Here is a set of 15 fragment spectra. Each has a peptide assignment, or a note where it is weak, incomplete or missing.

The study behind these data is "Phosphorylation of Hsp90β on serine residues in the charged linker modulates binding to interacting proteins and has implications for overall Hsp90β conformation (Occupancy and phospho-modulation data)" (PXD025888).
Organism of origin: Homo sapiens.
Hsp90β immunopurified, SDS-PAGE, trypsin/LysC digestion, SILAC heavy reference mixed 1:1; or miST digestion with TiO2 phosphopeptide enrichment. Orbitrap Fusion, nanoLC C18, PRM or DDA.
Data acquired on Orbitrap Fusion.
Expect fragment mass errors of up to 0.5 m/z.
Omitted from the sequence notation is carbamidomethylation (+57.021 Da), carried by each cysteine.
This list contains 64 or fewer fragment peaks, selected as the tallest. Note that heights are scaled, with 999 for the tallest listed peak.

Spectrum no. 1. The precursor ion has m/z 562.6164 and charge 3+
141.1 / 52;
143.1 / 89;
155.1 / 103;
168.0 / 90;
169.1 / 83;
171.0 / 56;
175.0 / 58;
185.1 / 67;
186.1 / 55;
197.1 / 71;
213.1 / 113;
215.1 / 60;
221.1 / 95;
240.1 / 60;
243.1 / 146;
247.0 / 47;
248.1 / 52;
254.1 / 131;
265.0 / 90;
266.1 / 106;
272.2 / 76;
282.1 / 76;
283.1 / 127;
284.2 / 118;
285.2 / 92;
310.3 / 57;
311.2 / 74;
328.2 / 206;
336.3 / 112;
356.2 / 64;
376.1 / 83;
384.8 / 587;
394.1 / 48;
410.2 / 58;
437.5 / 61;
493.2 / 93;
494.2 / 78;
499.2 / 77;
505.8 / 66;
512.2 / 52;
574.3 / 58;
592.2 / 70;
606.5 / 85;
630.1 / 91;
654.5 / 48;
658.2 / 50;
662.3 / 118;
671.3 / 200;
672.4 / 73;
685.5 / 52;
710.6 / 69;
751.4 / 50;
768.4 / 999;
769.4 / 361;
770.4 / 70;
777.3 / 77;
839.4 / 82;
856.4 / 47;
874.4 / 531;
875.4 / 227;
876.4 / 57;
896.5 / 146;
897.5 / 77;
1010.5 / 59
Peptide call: QGLETFK(+8.01)PDYSEQK(+8.01) 0.99
Backbone bonds with an ion: 8 of 13
Taxon: Homo sapiens
Annotated peaks: y(1)+ (155.1), b(2)-H2O+ (168.0), y(2)-H2O+ or b(5)++ (265.0), y(2)-NH3+ (266.1), b(3)-NH3+ (282.1), y(2)+ (283.1), y(3)-H2O+ (394.1), b(4)-H2O+ (410.2), y(4)+ (499.2), y(8)++ (505.8), b(5)-NH3+ (512.2), y(10)++ (630.1), b(6)-H2O+ (658.2), y(5)+ (662.3), y(6)+ (777.3), y(7)+ (874.4), y(7)+ M+1 (875.4), y(8)+ (1010.5)

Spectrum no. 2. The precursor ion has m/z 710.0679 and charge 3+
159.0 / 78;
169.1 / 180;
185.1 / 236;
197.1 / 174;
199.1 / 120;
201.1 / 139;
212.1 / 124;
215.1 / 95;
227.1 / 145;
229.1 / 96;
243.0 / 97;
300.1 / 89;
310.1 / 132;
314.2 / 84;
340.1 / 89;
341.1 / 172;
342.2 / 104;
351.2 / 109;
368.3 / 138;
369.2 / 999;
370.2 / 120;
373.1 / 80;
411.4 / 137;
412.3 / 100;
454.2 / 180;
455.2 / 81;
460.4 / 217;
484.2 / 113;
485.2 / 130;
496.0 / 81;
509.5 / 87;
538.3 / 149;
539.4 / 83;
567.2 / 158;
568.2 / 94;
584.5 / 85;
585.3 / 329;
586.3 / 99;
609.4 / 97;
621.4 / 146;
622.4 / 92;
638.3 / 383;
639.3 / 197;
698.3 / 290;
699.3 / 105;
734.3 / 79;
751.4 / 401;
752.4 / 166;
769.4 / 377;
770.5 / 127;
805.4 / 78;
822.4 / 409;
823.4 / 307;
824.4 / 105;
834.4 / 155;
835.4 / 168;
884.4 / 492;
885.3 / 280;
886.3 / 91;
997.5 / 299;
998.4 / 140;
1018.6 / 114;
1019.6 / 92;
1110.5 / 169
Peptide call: NPEILAIAPVLLDALTDPSR(+10.01) 0.99
Backbone bonds with an ion: 15 of 19
Taxon: Homo sapiens
Annotated peaks: y(1)+ (185.1), b(2)+ (212.1), b(3)+ (341.1), y(3)-H2O+ (351.2), y(3)+ (369.2), y(3)+ M+1 (370.2), b(4)+ (454.2), y(4)+ (484.2), b(5)+ or y(5)-H2O+ (567.2), y(5)+ (585.3), y(5)+ M+1 (586.3), b(6)+ (638.3), b(6)+ M+1 (639.3), y(6)+ (698.3), y(6)+ M+1 (699.3), b(7)-NH3+ (734.3), b(7)+ (751.4), b(7)+ M+1 (752.4), y(7)+ (769.4), y(7)+ M+1 (770.5), b(8)-NH3+ (805.4), b(8)+ (822.4), y(8)+ (884.4), y(8)+ M+1 (885.3), y(9)+ (997.5), y(9)+ M+1 (998.4), b(10)+ (1018.6), b(10)+ M+1 (1019.6), y(10)+ (1110.5)

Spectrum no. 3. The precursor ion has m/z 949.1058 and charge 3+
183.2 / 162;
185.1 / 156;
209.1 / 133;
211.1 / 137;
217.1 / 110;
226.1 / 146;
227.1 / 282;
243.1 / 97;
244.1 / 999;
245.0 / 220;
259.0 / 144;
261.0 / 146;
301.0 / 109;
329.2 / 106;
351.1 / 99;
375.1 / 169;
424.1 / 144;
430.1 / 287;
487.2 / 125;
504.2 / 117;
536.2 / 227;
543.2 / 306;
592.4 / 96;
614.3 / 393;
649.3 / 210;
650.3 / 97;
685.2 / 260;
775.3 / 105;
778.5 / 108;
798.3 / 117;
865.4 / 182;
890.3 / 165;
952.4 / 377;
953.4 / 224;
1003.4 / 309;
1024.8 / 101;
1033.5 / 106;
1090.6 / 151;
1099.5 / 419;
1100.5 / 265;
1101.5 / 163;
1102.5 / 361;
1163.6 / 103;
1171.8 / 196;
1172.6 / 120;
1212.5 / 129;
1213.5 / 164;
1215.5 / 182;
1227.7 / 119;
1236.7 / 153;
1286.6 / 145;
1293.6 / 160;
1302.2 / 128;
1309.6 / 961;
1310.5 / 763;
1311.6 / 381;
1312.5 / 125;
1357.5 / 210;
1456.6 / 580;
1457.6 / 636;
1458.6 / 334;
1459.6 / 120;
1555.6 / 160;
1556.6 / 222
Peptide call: DQMEYMLQNHVFPLFSSELGYMR(+10.01) 0.99
Backbone bonds with an ion: 14 of 22
Taxon: Homo sapiens
Annotated peaks: y(1)+ (185.1), b(2)-H2O+ (226.1), b(2)-NH3+ (227.1), b(2)+ (244.1), b(3)+ (375.1), b(4)-NH3+ (487.2), b(4)+ (504.2), y(4)+ (536.2), y(5)+ (649.3), y(5)+ M+1 (650.3), y(13)++ or y(6)+ (778.5), b(6)+ (798.3), y(7)+ (865.4), y(8)+ (952.4), y(8)+ M+1 (953.4), y(17)++ (1024.8), y(9)+ (1099.5), y(9)+ M+1 (1100.5), y(19)++ (1171.8), y(10)+ (1212.5), y(11)+ (1309.6), y(11)+ M+1 (1310.5), y(12)+ (1456.6), y(12)+ M+1 (1457.6), y(13)+ (1555.6)

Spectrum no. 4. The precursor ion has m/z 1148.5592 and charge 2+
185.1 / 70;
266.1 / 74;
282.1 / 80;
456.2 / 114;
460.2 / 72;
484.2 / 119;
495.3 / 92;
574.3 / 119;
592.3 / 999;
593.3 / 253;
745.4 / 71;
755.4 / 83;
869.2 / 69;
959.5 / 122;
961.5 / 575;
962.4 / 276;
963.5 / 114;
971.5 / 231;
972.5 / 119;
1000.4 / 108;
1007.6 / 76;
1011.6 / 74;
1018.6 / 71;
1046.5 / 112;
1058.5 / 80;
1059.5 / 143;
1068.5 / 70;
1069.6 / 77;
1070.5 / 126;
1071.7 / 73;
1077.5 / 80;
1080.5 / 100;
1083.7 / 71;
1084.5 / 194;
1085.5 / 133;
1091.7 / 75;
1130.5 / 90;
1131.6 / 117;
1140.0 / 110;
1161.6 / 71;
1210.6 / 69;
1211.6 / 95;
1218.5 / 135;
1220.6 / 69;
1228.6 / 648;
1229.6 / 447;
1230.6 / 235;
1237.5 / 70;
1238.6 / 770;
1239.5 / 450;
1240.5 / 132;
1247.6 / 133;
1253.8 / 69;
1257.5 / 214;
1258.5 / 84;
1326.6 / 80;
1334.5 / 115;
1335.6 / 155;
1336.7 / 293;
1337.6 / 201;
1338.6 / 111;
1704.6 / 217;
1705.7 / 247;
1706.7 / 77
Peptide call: no reliable match

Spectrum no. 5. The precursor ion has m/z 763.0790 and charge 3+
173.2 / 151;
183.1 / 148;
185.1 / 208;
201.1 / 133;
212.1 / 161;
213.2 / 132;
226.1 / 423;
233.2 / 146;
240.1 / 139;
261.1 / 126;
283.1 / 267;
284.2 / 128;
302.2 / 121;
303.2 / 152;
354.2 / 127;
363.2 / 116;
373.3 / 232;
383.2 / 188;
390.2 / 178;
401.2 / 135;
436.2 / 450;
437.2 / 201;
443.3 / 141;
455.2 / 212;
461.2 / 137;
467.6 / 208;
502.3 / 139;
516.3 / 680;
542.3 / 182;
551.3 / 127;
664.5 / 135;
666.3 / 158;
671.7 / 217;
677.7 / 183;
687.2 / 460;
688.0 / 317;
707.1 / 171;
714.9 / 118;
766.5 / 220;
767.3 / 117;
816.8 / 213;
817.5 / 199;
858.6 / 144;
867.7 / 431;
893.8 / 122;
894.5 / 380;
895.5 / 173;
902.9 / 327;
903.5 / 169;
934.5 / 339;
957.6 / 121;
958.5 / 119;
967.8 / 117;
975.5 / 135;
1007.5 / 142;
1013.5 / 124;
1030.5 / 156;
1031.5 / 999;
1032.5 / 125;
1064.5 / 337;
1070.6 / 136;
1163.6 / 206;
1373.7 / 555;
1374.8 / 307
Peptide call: VTGPQATTGTPLVTMR(+10.01)PASQAGK(+8.01) 0.99
Backbone bonds with an ion: 11 of 22
Taxon: Homo sapiens
Annotated peaks: a(2)+ (173.2), b(2)-H2O+ (183.1), b(2)+ (201.1), y(2)+ (212.1), b(3)-H2O+ (240.1), y(3)+ (283.1), a(5)+ (455.2), y(6)-H2O+ (551.3), y(7)+ (666.3), y(13)++ (687.2), y(15)++ (766.5), y(16)++ (816.8), y(17)-H2O++ (858.6), y(17)++ (867.7), y(18)++ (902.9), y(10)+ (1064.5), y(11)+ (1163.6), y(13)+ (1373.7), y(13)+ M+1 (1374.8)

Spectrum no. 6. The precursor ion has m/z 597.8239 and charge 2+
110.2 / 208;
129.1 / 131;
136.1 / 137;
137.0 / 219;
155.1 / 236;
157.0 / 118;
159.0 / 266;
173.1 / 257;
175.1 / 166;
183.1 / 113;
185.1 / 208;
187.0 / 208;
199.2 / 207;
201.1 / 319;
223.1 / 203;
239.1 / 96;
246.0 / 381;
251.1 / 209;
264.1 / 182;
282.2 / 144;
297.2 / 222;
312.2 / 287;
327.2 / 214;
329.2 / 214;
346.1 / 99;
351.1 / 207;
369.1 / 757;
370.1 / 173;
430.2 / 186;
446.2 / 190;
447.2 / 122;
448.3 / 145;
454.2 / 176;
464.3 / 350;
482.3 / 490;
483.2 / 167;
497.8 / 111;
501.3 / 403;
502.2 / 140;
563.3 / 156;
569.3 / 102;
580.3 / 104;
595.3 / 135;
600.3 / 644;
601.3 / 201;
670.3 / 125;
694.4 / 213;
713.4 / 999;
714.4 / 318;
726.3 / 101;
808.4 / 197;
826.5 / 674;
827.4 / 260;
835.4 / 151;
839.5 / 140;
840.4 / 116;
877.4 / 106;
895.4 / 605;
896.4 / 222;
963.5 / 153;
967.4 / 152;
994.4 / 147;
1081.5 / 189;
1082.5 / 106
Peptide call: LSVSNMVHTAK(+8.01) 0.99
Backbone bonds with an ion: 9 of 10
Taxon: Homo sapiens
Annotated peaks: y(1)-H2O+ (137.0), y(1)+ (155.1), a(2)+ (173.1), b(2)-H2O+ (183.1), b(2)+ (201.1), b(3)-H2O+ (282.2), y(3)+ (327.2), y(4)-H2O+ (446.2), y(8)++ (448.3), y(4)+ (464.3), y(9)++ (497.8), b(5)+ (501.3), b(5)+ M+1 (502.2), y(5)+ (563.3), y(6)+ (694.4), b(7)-H2O+ (713.4), b(7)-H2O+ M+1 (714.4), y(7)+ (808.4), y(8)-H2O+ (877.4), y(8)+ (895.4), y(8)+ M+1 (896.4), y(9)+ (994.4), y(10)+ (1081.5), y(10)+ M+1 (1082.5)

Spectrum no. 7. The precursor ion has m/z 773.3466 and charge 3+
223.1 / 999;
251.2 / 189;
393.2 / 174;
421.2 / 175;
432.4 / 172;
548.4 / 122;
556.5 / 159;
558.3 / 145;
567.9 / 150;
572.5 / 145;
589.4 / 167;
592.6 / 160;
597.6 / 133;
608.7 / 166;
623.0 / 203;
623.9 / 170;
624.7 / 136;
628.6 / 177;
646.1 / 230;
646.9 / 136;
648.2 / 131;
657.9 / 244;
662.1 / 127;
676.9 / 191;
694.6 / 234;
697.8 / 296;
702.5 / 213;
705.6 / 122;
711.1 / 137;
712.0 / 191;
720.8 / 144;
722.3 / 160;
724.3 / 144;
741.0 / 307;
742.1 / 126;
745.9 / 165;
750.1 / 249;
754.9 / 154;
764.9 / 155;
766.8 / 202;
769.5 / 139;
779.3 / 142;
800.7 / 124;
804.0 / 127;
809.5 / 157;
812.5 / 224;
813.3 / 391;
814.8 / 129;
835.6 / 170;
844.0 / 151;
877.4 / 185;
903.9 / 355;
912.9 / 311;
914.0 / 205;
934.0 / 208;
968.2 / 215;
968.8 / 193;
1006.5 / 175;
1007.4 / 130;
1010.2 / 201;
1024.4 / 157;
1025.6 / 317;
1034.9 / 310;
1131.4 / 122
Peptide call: SYDQSLSDSSSHSQDK(+8.01)HHEK(+8.01) 0.99
Backbone bonds with an ion: 9 of 19
Taxon: Homo sapiens
Annotated peaks: a(2)+ (223.1), b(2)+ (251.2), y(3)+ (421.2), y(4)+ (558.3), b(12)++ (648.2), y(5)+ (694.6), y(12)++ (712.0), y(13)++ (769.5), b(15)-H2O++ or y(14)-H2O++ (804.0), y(6)+ (809.5), y(14)++ or b(15)++ (813.3), y(16)++ (912.9), y(18)-H2O++ (1025.6), y(18)++ (1034.9)

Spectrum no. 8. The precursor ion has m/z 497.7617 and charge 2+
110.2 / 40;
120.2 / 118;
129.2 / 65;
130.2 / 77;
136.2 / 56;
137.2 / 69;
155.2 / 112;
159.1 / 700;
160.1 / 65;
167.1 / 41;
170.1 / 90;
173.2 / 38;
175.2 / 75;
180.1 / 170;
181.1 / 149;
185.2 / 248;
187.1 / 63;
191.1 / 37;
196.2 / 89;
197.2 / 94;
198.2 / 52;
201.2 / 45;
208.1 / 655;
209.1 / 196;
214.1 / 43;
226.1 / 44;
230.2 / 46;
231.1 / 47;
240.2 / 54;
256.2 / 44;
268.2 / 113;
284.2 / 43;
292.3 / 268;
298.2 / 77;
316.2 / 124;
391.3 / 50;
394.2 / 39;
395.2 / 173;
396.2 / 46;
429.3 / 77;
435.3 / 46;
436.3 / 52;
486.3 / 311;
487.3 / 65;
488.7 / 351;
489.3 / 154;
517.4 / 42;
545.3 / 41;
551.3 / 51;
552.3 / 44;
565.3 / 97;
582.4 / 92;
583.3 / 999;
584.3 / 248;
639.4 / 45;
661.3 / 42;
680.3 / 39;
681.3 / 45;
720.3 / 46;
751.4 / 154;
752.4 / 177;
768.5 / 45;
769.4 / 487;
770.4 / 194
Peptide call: QPWPGIMR(+10.01) 0.99
Backbone bonds with an ion: 6 of 7
Taxon: Homo sapiens
Annotated peaks: W immonium (159.1), y(1)-H2O+ (167.1), y(1)+ (185.2), b(2)-H2O+ (208.1), b(2)+ (226.1), y(5)++ (292.3), y(2)-H2O+ (298.2), y(2)+ (316.2), b(3)-H2O+ (394.2), b(3)-NH3+ (395.2), b(3)-NH3+ M+1 (396.2), y(3)+ (429.3), y(4)+ (486.3), y(4)+ M+1 (487.3), precursor-H2O++ (488.7), y(5)-H2O+ (565.3), y(5)+ (583.3), y(5)+ M+1 (584.3), b(6)-H2O+ (661.3), y(6)-H2O+ (751.4), y(6)-NH3+ (752.4), y(6)+ (769.4), y(6)+ M+1 (770.4)

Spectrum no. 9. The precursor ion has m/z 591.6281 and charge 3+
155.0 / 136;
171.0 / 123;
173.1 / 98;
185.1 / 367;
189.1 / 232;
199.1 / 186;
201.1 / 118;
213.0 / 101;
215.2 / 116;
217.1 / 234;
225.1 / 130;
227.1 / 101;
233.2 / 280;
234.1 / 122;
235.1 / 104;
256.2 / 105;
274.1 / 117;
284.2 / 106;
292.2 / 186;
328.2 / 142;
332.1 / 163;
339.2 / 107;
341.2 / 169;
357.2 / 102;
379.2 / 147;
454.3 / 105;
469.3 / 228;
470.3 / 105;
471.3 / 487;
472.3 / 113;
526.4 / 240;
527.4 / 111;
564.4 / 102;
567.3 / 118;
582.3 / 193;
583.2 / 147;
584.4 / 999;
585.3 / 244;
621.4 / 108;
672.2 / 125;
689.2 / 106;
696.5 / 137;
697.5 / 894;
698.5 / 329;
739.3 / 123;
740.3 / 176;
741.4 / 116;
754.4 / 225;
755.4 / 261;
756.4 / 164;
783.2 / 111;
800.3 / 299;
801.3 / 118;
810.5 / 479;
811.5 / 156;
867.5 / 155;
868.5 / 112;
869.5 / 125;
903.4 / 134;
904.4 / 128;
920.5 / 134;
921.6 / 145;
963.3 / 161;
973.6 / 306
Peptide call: SEDPDQQYLILNTAR(+10.01) 0.99
Backbone bonds with an ion: 11 of 14
Taxon: Homo sapiens
Annotated peaks: y(1)+ (185.1), a(2)+ (189.1), b(2)-H2O+ (199.1), b(2)+ (217.1), y(2)+ (256.2), b(3)+ (332.1), y(3)+ (357.2), y(4)-NH3+ (454.3), y(4)+ (471.3), y(4)+ M+1 (472.3), y(5)+ (584.4), y(5)+ M+1 (585.3), b(6)+ (672.2), y(6)+ (697.5), y(6)+ M+1 (698.5), b(7)+ (800.3), b(7)+ M+1 (801.3), y(7)+ (810.5), y(7)+ M+1 (811.5), b(8)+ (963.3), y(8)+ (973.6)

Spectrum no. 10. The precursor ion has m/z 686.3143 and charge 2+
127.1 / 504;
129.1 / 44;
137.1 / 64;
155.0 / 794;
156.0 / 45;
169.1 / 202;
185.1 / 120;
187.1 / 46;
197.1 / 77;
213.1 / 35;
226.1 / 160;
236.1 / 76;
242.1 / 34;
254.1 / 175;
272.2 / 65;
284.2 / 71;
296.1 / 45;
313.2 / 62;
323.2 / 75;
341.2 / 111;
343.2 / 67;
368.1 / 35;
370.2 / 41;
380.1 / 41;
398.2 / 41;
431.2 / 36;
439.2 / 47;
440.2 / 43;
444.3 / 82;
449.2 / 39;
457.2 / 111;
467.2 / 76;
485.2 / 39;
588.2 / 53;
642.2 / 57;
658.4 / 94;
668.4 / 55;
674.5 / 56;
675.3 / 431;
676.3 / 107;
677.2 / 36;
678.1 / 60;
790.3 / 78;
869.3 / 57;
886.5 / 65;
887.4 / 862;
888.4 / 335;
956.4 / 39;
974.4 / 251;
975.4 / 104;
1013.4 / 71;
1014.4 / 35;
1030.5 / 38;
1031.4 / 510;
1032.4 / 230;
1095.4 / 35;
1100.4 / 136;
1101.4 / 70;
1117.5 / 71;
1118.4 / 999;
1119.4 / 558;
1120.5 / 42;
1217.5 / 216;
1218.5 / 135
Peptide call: GPVSGSPDSMNASR(+10.01) 0.99
Backbone bonds with an ion: 12 of 13
Taxon: Homo sapiens
Annotated peaks: a(2)+ (127.1), b(2)-H2O+ (137.1), b(2)+ (155.0), y(1)+ (185.1), a(3)+ (226.1), b(3)-H2O+ (236.1), b(3)+ (254.1), y(2)+ (272.2), a(4)+ (313.2), b(4)-H2O+ (323.2), b(4)+ (341.2), y(3)+ (343.2), a(5)+ (370.2), b(5)-H2O+ (380.1), b(5)+ (398.2), y(4)-H2O+ (439.2), y(8)++ (444.3), y(4)+ (457.2), b(6)-H2O+ (467.2), b(6)+ (485.2), y(5)+ (588.2), y(6)+ (675.3), y(6)+ M+1 (676.3), y(7)+ (790.3), y(8)-H2O+ (869.3), y(8)+ (887.4), y(8)+ M+1 (888.4), y(9)-H2O+ (956.4), y(9)+ (974.4), y(9)+ M+1 (975.4), y(10)-H2O+ (1013.4), y(10)+ (1031.4), y(10)+ M+1 (1032.4), b(12)+ (1100.4), y(11)+ (1118.4), y(11)+ M+1 (1119.4), y(12)+ (1217.5), y(12)+ M+1 (1218.5)

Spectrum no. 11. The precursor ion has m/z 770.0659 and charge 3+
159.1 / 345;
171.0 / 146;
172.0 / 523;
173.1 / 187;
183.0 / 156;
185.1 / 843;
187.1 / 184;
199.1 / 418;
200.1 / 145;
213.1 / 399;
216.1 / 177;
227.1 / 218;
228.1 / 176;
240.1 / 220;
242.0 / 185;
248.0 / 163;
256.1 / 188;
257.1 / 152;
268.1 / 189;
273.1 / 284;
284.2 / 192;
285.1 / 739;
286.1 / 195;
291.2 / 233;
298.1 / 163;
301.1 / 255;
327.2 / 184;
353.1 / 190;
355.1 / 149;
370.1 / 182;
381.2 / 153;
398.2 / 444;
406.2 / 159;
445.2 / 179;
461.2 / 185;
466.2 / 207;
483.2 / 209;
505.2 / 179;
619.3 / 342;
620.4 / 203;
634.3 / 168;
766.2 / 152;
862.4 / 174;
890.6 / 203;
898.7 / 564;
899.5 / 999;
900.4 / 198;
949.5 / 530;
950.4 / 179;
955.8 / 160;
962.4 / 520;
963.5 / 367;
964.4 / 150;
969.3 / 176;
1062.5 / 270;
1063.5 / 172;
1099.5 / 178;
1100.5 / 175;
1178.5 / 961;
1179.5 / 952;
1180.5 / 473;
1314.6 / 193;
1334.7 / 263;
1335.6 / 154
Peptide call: LVNWSCTLNSAISDIEVDK(+8.01)K(+8.01) 0.99
Backbone bonds with an ion: 11 of 19
Taxon: Homo sapiens
Annotated peaks: W immonium (159.1), a(2)+ (185.1), b(2)+ (213.1), y(2)-H2O+ (273.1), y(2)+ (291.2), b(3)+ (327.2), y(3)+ (406.2), y(4)+ (505.2), y(5)+ (634.3), y(7)+ (862.4), y(16)++ (898.7), y(8)+ (949.5), y(8)+ M+1 (950.4), y(9)+ (1062.5), y(9)+ M+1 (1063.5), y(12)+ (1334.7), y(12)+ M+1 (1335.6)

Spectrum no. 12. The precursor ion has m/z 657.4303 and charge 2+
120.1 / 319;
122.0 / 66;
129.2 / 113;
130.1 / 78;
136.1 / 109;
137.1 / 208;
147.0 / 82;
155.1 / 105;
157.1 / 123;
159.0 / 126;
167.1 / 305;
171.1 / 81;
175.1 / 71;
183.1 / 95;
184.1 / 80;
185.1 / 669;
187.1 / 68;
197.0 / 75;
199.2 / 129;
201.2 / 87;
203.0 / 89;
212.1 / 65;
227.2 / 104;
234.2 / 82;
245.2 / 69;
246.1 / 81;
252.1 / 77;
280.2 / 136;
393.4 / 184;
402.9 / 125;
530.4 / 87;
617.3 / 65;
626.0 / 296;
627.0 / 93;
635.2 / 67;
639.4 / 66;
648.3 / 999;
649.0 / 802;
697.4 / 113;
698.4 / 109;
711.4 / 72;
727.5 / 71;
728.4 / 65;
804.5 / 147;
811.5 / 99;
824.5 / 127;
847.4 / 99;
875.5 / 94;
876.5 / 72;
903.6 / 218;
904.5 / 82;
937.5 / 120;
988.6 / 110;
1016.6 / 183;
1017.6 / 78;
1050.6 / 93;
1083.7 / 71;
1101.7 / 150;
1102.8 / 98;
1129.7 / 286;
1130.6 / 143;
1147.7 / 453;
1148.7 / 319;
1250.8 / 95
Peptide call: R(+10.01)PLLLNSVLLR(+10.01) 0.99
Backbone bonds with an ion: 9 of 10
Taxon: Homo sapiens
Annotated peaks: y(1)-H2O+ (167.1), y(1)+ (185.1), b(2)-H2O+ (246.1), y(2)-H2O+ (280.2), b(7)++ (402.9), precursor-H2O++ (648.3), y(6)+ (711.4), b(7)+ (804.5), y(7)+ (824.5), a(8)+ (875.5), b(8)+ (903.6), b(8)+ M+1 (904.5), y(8)+ (937.5), a(9)+ (988.6), b(9)+ (1016.6), b(9)+ M+1 (1017.6), y(9)+ (1050.6), a(10)+ (1101.7), b(10)+ (1129.7), y(10)+ (1147.7), y(10)+ M+1 (1148.7)

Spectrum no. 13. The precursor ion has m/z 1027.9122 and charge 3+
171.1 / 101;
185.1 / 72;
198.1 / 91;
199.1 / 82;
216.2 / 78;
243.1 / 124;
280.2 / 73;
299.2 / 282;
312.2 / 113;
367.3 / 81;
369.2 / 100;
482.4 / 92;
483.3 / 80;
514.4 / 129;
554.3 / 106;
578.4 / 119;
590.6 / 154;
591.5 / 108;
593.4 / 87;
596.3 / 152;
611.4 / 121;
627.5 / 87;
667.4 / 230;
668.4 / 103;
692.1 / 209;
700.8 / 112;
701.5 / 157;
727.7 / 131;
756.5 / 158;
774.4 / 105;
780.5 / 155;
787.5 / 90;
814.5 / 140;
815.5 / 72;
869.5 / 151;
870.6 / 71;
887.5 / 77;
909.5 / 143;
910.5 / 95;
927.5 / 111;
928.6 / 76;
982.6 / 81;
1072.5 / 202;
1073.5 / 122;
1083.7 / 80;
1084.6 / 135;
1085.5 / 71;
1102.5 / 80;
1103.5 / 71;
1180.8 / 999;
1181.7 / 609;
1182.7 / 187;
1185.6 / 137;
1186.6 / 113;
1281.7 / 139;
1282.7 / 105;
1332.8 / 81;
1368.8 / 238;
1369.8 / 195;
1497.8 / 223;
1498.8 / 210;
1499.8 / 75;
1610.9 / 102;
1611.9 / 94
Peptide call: IGQPSIALEYINTAIESTPTLIELFLVK(+8.01) 0.99
Backbone bonds with an ion: 20 of 27
Taxon: Homo sapiens
Annotated peaks: b(2)+ (171.1), b(3)+ (299.2), y(3)+ (367.3), b(5)+ (483.3), y(4)+ (514.4), b(6)-H2O+ (578.4), b(6)+ (596.3), y(5)+ (627.5), b(7)+ (667.4), b(7)+ M+1 (668.4), y(6)+ (756.5), b(8)+ (780.5), y(7)+ (869.5), y(7)+ M+1 (870.6), b(9)+ (909.5), b(9)+ M+1 (910.5), y(8)+ (982.6), b(10)+ (1072.5), b(10)+ M+1 (1073.5), y(9)+ (1083.7), y(10)+ (1180.8), y(10)+ M+1 (1181.7), b(11)+ (1185.6), b(11)+ M+1 (1186.6), y(11)+ or b(12)-H2O+ (1281.7), y(12)+ (1368.8), y(12)+ M+1 (1369.8), y(13)+ (1497.8), y(13)+ M+1 (1498.8), y(14)+ (1610.9), y(14)+ M+1 (1611.9)

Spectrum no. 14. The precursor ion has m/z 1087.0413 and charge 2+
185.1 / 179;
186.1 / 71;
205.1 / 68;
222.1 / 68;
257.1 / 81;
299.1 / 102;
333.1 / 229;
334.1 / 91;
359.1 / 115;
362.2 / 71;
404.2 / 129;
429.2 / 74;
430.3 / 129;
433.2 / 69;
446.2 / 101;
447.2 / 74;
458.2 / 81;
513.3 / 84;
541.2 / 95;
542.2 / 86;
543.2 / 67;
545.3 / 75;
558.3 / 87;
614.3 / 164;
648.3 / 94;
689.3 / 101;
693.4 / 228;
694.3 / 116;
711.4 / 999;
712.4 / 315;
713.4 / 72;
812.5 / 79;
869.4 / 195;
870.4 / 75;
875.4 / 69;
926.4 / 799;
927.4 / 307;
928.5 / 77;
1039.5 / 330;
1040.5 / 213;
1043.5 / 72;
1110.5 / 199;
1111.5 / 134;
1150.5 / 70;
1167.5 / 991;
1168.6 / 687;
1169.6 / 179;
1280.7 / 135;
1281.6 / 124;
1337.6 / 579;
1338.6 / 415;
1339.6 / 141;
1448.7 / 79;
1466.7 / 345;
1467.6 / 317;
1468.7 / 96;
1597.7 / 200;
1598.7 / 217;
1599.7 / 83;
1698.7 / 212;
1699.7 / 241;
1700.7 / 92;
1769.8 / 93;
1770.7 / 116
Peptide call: FGQAATMEGIGAIGGTPPAFNR(+10.01) 0.99
Backbone bonds with an ion: 19 of 21
Taxon: Homo sapiens
Annotated peaks: y(1)+ (185.1), b(2)+ (205.1), y(2)+ (299.1), b(3)+ (333.1), b(4)+ (404.2), y(3)-NH3+ (429.2), y(3)+ (446.2), b(5)-NH3+ (458.2), b(6)-H2O+ (558.3), y(5)+ (614.3), b(7)-H2O+ (689.3), y(6)-H2O+ (693.4), y(6)+ (711.4), y(6)+ M+1 (712.4), y(7)+ (812.5), y(8)+ (869.4), y(8)+ M+1 (870.4), b(9)-H2O+ (875.4), y(9)+ (926.4), y(9)+ M+1 (927.4), y(10)+ (1039.5), y(10)+ M+1 (1040.5), y(11)+ (1110.5), y(11)+ M+1 (1111.5), y(12)-NH3+ (1150.5), y(12)+ (1167.5), y(12)+ M+1 (1168.6), y(13)+ (1280.7), y(13)+ M+1 (1281.6), y(14)+ (1337.6), y(14)+ M+1 (1338.6), y(15)-H2O+ (1448.7), y(15)+ (1466.7), y(15)+ M+1 (1467.6), y(16)+ (1597.7), y(16)+ M+1 (1598.7), y(17)+ (1698.7), y(18)+ (1769.8), y(18)+ M+1 (1770.7)

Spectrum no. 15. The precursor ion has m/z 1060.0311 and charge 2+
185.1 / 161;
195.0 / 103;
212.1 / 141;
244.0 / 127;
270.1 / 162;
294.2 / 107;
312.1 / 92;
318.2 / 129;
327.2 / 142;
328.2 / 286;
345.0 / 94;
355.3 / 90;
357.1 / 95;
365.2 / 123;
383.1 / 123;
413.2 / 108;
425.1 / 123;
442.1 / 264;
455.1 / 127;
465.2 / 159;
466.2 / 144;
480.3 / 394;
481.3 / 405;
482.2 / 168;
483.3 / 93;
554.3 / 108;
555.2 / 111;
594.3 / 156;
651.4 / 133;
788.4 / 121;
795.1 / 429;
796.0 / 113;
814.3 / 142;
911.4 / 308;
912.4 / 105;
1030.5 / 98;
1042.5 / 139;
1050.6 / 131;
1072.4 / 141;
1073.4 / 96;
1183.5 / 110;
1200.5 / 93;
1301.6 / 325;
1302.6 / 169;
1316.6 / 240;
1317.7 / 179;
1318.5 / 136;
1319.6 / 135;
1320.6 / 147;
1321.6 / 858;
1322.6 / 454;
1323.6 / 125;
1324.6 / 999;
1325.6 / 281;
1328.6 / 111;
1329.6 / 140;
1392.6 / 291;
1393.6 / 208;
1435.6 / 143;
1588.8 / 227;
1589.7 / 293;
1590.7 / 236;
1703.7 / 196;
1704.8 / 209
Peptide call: no reliable match